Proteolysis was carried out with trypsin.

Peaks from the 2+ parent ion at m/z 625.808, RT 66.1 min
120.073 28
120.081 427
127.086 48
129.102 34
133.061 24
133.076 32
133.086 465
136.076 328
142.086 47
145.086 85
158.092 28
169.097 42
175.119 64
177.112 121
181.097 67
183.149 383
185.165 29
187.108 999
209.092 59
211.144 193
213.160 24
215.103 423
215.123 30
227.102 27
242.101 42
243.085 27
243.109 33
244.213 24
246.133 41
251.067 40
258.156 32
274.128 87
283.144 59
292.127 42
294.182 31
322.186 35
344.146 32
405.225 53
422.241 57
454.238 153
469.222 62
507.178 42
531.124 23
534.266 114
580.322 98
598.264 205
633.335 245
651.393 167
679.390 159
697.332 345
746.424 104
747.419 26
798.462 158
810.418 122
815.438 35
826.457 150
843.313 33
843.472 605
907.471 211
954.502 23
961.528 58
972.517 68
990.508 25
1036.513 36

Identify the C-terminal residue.
Arginine, R.

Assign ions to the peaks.
175.119 (y1+), 322.186 (y2+), 469.222 (y3+), 598.264 (y4+), 697.332 (y5+), 810.418 (y6+), 907.471 (y7+), 454.238 (y7++), 1036.513 (y8+), 215.103 (b2+), 344.146 (b3+), 158.092 (y1-NH3+), 405.225 (y3-CH4SO+), 534.266 (y4-CH4SO+), 633.335 (y5-CH4SO+), 746.424 (y6-CH4SO+), 843.472 (y7-CH4SO+), 422.241 (y7-CH4SO++), 972.517 (y8-CH4SO+), 187.108 (a2+), 120.081 (F immonium)

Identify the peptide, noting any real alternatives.
DVEPIVEM[+15.9949]FR, 99%

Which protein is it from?
Glucosamine-6-phosphate deaminase (GCM10007049_24380, A0A918USP8, Echinicola pacifica), residues 602 to 611 (shared; other genes: 1).